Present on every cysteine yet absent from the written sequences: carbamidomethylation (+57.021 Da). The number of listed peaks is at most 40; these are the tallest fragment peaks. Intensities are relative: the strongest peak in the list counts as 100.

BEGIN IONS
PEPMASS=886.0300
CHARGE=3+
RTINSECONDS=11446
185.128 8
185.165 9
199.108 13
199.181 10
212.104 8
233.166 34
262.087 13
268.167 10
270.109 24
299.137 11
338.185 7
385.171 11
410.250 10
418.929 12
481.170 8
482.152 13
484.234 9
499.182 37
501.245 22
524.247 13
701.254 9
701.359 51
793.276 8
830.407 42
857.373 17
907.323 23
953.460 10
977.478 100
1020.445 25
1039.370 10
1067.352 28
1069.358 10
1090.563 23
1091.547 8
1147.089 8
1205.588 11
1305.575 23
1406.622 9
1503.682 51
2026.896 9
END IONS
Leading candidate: TCACHYNCPGDNDIFESLYYR isolated at M+1
Reliability: probable
Elemental formula: C113H159N31O38S3 | Calculated mass: 2654.0624 Da | Bond coverage: 11 of 20 | Protein: CCN family member 2 (CCN2, P29279) | Position in protein: 322-342 | Measured neutral mass: 2655.068 Da (M+1 peak)
Matched peaks:
262.09,b2
270.11,internal-PGD
338.19,y2
499.18,internal-PGDND
501.25,y3
701.36,y5
793.28,b6
830.41,y6
907.32,b7
977.48,y7
1067.35,b8
1090.56,y8
1205.59,y9

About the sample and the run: Organism of origin: Homo sapiens. The sample: method: SILAC spike-in standard, Q Exactive LC-MS/MS. Enzyme used for proteolysis: trypsin. Precursor fragmentation: HCD.